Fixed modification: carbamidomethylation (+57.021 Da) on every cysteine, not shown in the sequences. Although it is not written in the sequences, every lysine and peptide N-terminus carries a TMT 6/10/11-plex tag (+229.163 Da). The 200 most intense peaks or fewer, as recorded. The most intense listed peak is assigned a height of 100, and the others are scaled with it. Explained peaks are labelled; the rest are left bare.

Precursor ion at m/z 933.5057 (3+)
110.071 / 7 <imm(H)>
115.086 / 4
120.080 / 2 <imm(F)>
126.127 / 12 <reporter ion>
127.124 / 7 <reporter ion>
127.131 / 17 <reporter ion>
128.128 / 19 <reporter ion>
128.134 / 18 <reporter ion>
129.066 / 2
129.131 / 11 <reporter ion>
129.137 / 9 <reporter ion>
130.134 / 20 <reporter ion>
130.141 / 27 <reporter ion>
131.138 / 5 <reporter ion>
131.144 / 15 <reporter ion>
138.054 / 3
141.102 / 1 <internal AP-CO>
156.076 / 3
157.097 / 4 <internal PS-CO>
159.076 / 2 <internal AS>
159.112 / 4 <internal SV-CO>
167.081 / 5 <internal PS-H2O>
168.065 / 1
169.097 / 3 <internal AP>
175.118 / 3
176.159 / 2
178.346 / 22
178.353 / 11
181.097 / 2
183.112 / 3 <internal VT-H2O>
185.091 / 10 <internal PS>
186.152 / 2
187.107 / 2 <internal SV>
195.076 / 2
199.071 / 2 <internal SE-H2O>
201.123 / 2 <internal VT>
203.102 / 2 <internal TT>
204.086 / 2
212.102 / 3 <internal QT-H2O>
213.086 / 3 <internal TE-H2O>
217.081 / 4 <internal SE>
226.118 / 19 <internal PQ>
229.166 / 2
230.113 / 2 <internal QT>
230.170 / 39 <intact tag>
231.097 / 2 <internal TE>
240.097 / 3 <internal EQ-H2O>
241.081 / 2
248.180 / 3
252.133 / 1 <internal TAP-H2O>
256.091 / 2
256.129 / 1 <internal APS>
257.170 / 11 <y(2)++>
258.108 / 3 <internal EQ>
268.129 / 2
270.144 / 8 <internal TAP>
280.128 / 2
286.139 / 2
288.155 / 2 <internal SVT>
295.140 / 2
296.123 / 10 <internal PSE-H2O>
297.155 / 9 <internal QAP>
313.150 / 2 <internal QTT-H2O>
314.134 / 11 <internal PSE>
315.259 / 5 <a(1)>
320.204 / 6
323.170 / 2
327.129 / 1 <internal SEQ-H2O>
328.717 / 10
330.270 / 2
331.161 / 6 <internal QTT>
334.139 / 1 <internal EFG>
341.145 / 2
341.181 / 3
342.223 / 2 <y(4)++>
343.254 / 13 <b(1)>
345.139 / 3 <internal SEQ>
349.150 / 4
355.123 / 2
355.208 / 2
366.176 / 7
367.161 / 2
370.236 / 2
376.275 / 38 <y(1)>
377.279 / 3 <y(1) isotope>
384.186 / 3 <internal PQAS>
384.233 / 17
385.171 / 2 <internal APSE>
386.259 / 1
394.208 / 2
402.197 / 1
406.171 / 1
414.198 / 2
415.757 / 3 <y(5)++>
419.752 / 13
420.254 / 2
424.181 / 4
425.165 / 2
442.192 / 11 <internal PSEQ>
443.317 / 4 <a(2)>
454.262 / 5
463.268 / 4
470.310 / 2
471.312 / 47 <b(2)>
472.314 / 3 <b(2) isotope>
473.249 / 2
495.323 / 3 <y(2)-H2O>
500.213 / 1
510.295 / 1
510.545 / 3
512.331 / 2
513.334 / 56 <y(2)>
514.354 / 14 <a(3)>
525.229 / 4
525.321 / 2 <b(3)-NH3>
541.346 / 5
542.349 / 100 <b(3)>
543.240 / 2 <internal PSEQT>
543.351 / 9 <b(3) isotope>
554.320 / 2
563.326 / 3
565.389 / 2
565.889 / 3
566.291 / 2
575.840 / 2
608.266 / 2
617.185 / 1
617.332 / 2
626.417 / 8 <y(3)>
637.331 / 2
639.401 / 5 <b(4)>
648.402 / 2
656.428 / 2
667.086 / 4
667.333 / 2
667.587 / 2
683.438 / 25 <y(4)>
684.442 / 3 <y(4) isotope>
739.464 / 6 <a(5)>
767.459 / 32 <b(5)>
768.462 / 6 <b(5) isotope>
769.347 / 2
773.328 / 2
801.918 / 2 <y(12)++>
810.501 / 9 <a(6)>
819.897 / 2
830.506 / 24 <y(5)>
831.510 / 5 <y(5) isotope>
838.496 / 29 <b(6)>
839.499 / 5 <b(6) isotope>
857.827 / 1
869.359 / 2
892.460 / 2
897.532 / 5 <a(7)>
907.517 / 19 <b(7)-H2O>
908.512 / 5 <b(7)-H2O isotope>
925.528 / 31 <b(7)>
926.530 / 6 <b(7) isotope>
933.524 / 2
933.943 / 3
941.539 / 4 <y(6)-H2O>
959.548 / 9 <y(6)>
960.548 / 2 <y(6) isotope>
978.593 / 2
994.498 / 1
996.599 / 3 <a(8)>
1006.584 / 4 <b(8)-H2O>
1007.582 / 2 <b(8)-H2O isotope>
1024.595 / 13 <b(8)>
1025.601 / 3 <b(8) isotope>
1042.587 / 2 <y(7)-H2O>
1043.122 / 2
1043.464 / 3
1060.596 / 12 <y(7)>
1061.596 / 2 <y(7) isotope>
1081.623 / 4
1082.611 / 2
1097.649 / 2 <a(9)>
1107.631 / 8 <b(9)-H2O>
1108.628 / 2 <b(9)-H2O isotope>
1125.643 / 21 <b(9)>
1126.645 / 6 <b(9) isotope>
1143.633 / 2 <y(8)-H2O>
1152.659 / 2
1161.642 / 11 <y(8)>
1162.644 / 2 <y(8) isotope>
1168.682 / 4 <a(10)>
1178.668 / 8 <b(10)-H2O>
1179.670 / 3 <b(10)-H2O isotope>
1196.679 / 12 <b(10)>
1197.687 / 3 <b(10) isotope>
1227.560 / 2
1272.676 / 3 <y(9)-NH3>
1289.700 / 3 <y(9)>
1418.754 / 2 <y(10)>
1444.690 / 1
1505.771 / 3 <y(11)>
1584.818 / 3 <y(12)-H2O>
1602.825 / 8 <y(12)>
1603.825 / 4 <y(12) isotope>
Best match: LQAPQASVTAPSEQTTEFGIHK - confident
PTMs: only the fixed ones
Calculated monoisotopic mass: 2797.5016 Da
Precursor error: -2.3 ppm
Matched intensity: 80%
Organism: Homo sapiens
Observed mass: 2797.495 Da
Order not fixed by the main ion series: none

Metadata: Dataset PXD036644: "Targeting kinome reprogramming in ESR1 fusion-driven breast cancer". Species in the dataset: Homo sapiens and Mus musculus. Cryo-pulverized tumors lysed in 8M urea, LysC/trypsin digested, TMT11 labelled, high-pH RP fractionated (96 to 25 fractions); Fe-NTA phosphopeptide enrichment; Easy-nLC 1200 with Orbitrap Fusion Lumos, HCD. Conditions of this sample: material: patient-derived xenograft tumor; clinical group: ER-positive breast cancer; fraction: 04. Cleavage enzyme: trypsin. Peptide fragmentation: HCD.